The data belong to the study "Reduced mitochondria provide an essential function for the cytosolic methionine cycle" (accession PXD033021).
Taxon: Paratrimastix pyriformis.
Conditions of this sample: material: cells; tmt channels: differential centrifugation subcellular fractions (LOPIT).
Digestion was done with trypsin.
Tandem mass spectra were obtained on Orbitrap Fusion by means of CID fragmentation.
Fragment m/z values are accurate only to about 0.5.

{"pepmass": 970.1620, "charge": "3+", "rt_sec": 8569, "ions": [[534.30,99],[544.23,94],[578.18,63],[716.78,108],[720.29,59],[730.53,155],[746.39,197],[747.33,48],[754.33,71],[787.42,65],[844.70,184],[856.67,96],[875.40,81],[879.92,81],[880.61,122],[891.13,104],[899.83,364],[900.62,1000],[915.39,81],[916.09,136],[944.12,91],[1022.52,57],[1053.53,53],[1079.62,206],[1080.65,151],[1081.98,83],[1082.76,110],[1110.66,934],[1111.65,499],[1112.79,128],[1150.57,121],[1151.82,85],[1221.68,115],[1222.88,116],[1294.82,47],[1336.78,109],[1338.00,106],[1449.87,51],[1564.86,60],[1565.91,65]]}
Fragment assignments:
y4: 534.30
b3: 544.23
b11++: 730.53
y6: 746.39
y6 isotope: 747.33
b5: 754.33
b13++: 844.70
y7: 875.40
b14++: 879.92
y16-H2O++: 891.13
y16++: 899.83
b15++: 915.39
b16++: 944.12
y8: 1022.52
y9: 1079.62
y9 isotope: 1080.65
b18++: 1081.98
b8: 1110.66
b8 isotope: 1111.65
y10: 1150.57
y11: 1221.68
y12: 1336.78
y13: 1449.87
y14: 1564.86
y14 isotope: 1565.91
Sequence: [TMT6plex]-EGQPIQLDPHDIDAAGFEPDLVFR
ID confidence: 99%
Could also be: none
Modifications: a TMT 6/10/11-plex tag on the N-terminus
Calculated monoisotopic mass: 2907.4606 Da
Precursor error: +1.2 ppm
Matched intensity: 64%
Residues whose order the peaks leave open: E1-Q3, P4-I5, Q6-D8, P9-H10, P19-D20, L21-R24